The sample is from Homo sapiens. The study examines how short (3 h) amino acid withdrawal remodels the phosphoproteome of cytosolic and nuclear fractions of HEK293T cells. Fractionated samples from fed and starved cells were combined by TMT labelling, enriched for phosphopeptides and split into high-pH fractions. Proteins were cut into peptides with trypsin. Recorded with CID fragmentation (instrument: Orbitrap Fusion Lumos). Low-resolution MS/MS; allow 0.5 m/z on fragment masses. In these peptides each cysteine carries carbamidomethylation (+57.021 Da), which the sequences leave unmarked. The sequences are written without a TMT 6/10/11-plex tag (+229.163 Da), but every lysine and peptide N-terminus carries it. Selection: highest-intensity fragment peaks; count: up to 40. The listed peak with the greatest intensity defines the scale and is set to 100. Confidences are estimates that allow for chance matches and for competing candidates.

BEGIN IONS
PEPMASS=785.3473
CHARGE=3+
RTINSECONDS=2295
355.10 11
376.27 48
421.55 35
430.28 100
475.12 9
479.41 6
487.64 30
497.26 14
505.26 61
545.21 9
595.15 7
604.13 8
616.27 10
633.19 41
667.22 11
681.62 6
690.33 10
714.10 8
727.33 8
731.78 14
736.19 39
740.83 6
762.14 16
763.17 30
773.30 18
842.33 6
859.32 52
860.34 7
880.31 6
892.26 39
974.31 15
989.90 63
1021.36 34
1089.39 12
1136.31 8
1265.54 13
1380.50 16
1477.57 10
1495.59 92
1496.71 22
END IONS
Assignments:
430.28 → y5++
1495.59 → b11
989.90 → b15++
505.26 → y2
859.32 → y5
376.27 → y1
633.19 → y3 or b9++
892.26 → b6
1021.36 → b7
763.17 → b5
487.64 → y6++
1496.71 → b11 isotope
762.14 → y4
1380.50 → b10
974.31 → y6
497.26 → b3-H3PO4
731.78 → y10++
1265.54 → b9
1089.39 → y7
667.22 → y9++
1477.57 → b11-H2O
616.27 → y3-NH3
545.21 → y7++
1136.31 → b8
595.15 → b3
860.34 → y5 isotope
681.62 → b10-H2O++
880.31 → y13++
842.33 → y5-NH3
Peptide matches:
1) PST[Phospho]PAEEDEDDPEQEK: tentative, 55%
2) PS[Phospho]TPAEEDEDDPEQEK: tentative, 40%
Too few site-determining ions to place the modification firmly.
From protein: Histone-lysine N-methyltransferase SETD1A (SETD1A, O15047) | Residues: 914-929 | Species: Homo sapiens | Neutral mass: 2353.020 Da